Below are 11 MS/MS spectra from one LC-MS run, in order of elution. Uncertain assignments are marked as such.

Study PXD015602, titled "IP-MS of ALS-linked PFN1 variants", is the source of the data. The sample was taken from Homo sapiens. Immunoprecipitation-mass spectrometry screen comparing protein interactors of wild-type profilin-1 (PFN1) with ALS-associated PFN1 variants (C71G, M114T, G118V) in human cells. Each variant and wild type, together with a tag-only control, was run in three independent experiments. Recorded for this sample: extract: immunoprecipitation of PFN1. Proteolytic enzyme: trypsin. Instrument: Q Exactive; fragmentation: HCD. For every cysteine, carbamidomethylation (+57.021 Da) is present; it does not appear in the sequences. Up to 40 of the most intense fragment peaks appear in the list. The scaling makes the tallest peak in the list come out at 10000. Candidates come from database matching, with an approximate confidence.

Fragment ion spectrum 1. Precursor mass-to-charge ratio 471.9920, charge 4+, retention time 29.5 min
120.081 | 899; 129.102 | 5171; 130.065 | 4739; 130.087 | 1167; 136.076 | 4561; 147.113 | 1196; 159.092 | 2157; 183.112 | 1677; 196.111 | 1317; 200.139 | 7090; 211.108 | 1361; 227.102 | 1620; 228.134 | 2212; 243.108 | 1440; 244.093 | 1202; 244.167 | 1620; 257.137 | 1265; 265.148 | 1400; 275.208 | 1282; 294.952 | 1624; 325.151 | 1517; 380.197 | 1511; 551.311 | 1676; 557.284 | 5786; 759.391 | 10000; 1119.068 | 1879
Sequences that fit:
1. KNQWVNLNEPEEEKK, probability 90%
Theoretical neutral mass: 1883.9377 Da
Matched intensity: 42%
Bonds covered: 4 of 14
Taxon: Homo sapiens
Order not shown by the fragments: K1-W4, V5-E9, P10-E13
Peaks accounted for:
- y1-18, 129.10
- y1-17, 130.09
- y1, 147.11
- immonium W, 159.09
- y2, 275.21
- y6(2+), 380.20
- b4, 557.28
- y6, 759.39

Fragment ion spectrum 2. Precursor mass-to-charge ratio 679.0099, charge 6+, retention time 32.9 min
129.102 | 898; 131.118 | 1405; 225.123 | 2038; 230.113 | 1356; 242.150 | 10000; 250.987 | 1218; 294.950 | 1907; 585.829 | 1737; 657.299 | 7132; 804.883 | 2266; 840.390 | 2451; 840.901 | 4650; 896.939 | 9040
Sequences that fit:
1. IQLQIQETLQRQYSHHSSVQDAVSQLDSELMDITK, probability 60%
2. something else, probability 40%
Peaks accounted for:
- y1-18, 129.10
- b2-17, 225.12
- b2, 242.15
- y16(2+), 896.94

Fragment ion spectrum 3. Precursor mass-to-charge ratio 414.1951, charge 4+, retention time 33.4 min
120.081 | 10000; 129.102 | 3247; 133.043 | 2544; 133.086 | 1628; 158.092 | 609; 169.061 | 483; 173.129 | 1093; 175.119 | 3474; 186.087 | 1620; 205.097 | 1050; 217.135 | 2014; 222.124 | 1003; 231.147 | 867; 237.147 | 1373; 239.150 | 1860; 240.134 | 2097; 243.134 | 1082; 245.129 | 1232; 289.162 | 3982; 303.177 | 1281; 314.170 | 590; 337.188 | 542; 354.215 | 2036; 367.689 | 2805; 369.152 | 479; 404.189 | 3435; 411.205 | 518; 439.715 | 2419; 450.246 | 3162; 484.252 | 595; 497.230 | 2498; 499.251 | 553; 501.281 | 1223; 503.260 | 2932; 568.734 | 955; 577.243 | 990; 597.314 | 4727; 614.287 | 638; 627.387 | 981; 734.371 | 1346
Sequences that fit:
1. KQPFCDGSHFFQR, probability 99%
Theoretical neutral mass: 1652.7518 Da
Matched intensity: 64%
Bonds covered: 10 of 12
Taxon: Homo sapiens
Order not shown by the fragments: K1-P3
Peaks accounted for:
- b2-18(2+), 120.08
- immonium C(cam), 133.04
- y1-17, 158.09
- y1, 175.12
- internal PF-28, 217.14
- b2-18, 239.15
- b2-17, 240.13
- internal PF, 245.13
- y2, 303.18
- b3-17, 337.19
- b3, 354.22
- y5(2+), 367.69
- y6(2+), 411.21
- y7(2+), 439.72
- y3, 450.25
- b4-17, 484.25
- y8(2+), 497.23
- b4, 501.28
- y9-17(2+), 568.73
- y9(2+), 577.24
- y4, 597.31
- y5, 734.37

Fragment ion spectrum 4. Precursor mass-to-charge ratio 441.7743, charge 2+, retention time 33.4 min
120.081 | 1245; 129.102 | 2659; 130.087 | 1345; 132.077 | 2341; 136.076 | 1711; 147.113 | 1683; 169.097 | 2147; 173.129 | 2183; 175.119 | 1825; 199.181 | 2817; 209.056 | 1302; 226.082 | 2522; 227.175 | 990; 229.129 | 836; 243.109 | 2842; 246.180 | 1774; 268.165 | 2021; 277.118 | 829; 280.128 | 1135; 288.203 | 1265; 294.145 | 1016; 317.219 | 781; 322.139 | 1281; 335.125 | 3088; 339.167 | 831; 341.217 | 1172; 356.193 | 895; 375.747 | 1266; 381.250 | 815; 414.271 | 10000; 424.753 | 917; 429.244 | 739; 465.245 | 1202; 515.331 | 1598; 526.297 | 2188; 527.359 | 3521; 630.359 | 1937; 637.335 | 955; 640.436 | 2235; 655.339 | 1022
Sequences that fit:
1. NQLLPAVK, probability 99%
Theoretical neutral mass: 881.5335 Da
Matched intensity: 47%
Bonds covered: 6 of 7
Taxon: Homo sapiens
Order not shown by the fragments: N1-Q2
Peaks accounted for:
- y1-18, 129.10
- y1-17, 130.09
- y1, 147.11
- b2-17, 226.08
- b2, 243.11
- y2, 246.18
- internal PAV, 268.17
- y3, 317.22
- b3-17, 339.17
- b3, 356.19
- internal LPAV, 381.25
- y4, 414.27
- y5, 527.36
- y6, 640.44

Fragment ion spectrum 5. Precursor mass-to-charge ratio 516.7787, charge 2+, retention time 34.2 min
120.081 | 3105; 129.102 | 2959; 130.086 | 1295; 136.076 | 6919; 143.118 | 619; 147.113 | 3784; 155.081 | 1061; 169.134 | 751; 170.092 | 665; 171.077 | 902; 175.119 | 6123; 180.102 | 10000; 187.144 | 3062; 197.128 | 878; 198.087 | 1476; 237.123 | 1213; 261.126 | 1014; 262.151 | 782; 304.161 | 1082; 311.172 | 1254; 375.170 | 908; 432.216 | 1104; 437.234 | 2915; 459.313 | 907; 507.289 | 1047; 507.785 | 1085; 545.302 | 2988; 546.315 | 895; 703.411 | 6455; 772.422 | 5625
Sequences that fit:
1. LM(+15.99)NLLQER, probability 99%
Theoretical neutral mass: 1031.5434 Da
Matched intensity: 29%
Bonds covered: 6 of 7
Taxon: Homo sapiens
Order not shown by the fragments: L1-M2
Peaks accounted for:
- y1, 175.12
- b2-64, 197.13
- b2, 261.13
- y2, 304.16
- b3-64, 311.17
- b3, 375.17
- y3, 432.22
- y4, 545.30
- y6, 772.42

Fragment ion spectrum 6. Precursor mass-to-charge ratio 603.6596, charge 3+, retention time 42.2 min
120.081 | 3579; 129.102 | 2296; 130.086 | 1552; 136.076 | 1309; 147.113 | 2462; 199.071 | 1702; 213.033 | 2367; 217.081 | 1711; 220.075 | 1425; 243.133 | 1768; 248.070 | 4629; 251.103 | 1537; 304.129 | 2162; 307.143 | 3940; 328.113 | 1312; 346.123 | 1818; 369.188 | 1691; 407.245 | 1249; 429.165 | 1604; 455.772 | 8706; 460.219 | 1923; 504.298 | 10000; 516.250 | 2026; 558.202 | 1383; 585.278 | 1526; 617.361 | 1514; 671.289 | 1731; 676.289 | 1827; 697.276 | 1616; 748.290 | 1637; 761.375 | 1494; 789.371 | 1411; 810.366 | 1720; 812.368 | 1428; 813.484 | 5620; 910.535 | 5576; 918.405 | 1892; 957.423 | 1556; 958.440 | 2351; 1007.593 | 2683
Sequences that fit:
1. ETSEELLPPPVQTQIK, probability 90%
Theoretical neutral mass: 1807.9567 Da
Matched intensity: 55%
Bonds covered: 5 of 15
Taxon: Homo sapiens
Order not shown by the fragments: E1-L7, P10-V11, Q12-I15
Peaks accounted for:
- y1-18, 129.10
- y1-17, 130.09
- y1, 147.11
- internal SE-18, 199.07
- internal SE, 217.08
- internal EL, 243.13
- internal SEE-18, 328.11
- internal SEE, 346.12
- y7(2+), 407.25
- b4-18, 429.17
- y8(2+), 455.77
- y9(2+), 504.30
- b5-18, 558.20
- y5, 617.36
- b6-18, 671.29
- y7, 813.48
- y8, 910.54
- y9, 1007.59

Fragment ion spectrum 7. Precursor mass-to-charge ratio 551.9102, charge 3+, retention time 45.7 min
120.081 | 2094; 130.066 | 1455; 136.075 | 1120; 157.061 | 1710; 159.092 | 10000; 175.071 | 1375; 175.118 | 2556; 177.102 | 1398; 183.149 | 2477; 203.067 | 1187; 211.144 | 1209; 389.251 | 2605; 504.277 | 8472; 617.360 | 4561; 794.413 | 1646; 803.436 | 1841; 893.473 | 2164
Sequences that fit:
1. SDSSADCQWLDTLR, probability 90%
Theoretical neutral mass: 1652.7100 Da
Matched intensity: 68%
Bonds covered: 6 of 13
Taxon: Homo sapiens
Order not shown by the fragments: S1-D2, S3-Q8, T12-L13
Peaks accounted for:
- immonium W, 159.09
- a2, 175.07
- y1, 175.12
- b2, 203.07
- y3, 389.25
- y4, 504.28
- y5, 617.36
- y6, 803.44

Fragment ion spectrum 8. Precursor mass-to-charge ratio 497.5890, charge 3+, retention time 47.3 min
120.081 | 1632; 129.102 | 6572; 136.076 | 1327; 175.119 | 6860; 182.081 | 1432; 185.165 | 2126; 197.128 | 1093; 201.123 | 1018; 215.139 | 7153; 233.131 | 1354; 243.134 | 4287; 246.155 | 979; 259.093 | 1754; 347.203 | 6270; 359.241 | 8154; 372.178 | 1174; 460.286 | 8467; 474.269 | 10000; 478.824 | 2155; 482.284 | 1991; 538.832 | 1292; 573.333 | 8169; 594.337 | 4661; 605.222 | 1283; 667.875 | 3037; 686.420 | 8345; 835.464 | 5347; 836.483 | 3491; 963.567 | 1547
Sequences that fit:
1. M(+15.99)LDNDSILVDAIR, probability 99%
Theoretical neutral mass: 1489.7446 Da
Matched intensity: 40%
Bonds covered: 6 of 12
Taxon: Homo sapiens
Order not shown by the fragments: M1-D5, S6-I7, A11-I12
Peaks accounted for:
- y1, 175.12
- b2-64, 197.13
- a2, 233.13
- y3, 359.24
- y4, 474.27
- y5, 573.33
- b5, 605.22
- y6, 686.42

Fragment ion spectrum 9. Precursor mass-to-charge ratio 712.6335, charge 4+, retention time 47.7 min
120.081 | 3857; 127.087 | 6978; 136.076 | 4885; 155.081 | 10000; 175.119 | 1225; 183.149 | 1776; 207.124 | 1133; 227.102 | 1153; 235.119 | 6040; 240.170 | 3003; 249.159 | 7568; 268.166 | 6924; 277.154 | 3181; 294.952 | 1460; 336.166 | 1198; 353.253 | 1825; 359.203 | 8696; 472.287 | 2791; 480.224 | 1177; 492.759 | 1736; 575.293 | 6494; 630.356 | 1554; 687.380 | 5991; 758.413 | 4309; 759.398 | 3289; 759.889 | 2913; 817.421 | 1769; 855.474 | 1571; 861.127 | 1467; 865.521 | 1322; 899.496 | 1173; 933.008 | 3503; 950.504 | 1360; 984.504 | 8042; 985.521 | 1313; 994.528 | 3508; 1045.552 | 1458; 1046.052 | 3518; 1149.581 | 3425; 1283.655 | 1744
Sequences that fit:
1. GPILGSPHTPLFLPHGLEPEAGGTLPSR, probability 90%
Theoretical neutral mass: 2846.5079 Da
Matched intensity: 66%
Bonds covered: 12 of 27
Taxon: Homo sapiens
Order not shown by the fragments: G1-P2, L4-T9, P10-L13, P14-H15, G16-E18, P19-E20, G23-T24, P26-S27
Peaks accounted for:
- immonium F, 120.08
- a2, 127.09
- b2, 155.08
- y1, 175.12
- internal PH-28, 207.12
- internal EP, 227.10
- internal PH, 235.12
- a3, 240.17
- b3, 268.17
- internal PHT, 336.17
- y3, 359.20
- y4, 472.29
- y10(2+), 492.76
- y6, 630.36
- y7, 687.38
- y8, 758.41
- y15(2+), 759.40
- y10, 984.50
- y19-18(2+), 985.52
- y19(2+), 994.53
- b20(2+), 1045.55
- b20(2+)+i, 1046.05
- y13, 1283.66

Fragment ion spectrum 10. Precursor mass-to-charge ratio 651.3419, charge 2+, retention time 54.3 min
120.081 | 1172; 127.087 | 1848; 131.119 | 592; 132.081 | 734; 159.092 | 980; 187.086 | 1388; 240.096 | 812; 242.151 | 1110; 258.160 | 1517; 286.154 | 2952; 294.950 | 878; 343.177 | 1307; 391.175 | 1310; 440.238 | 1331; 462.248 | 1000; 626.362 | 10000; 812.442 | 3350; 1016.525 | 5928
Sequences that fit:
1. VWGFWPTGVPR, probability 90%
Theoretical neutral mass: 1300.6717 Da
Matched intensity: 75%
Bonds covered: 4 of 10
Taxon: Homo sapiens
Order not shown by the fragments: V1-W2, P6-R11
Peaks accounted for:
- immonium F, 120.08
- immonium W, 159.09
- a2, 258.16
- b2, 286.15
- b3, 343.18
- internal WGF, 391.18
- y6, 626.36
- y7, 812.44
- y9, 1016.53

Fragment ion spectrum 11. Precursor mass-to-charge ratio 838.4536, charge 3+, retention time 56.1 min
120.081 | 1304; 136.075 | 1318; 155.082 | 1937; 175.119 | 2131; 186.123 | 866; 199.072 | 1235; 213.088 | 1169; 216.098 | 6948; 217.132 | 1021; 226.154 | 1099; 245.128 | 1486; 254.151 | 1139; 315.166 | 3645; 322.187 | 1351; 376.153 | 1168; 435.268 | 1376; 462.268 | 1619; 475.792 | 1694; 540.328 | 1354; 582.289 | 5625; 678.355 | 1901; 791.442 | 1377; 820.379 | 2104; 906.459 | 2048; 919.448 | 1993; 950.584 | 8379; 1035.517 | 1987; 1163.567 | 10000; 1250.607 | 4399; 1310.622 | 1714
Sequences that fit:
1. AAQLRPISLPGVSSTEDLQDLFR, probability 90%
Theoretical neutral mass: 2512.3286 Da
Matched intensity: 37%
Bonds covered: 10 of 22
Taxon: Homo sapiens
Order not shown by the fragments: A1-R5, P6-L9, P10-V12, S13-T15, Q19-D20
Peaks accounted for:
- immonium F, 120.08
- y1, 175.12
- internal PGV, 254.15
- y2, 322.19
- y3, 435.27
- b9(2+), 475.79
- b5, 540.33
- y5, 678.36
- y6, 791.44
- y7, 906.46
- b9, 950.58
- y8, 1035.52
- y11, 1310.62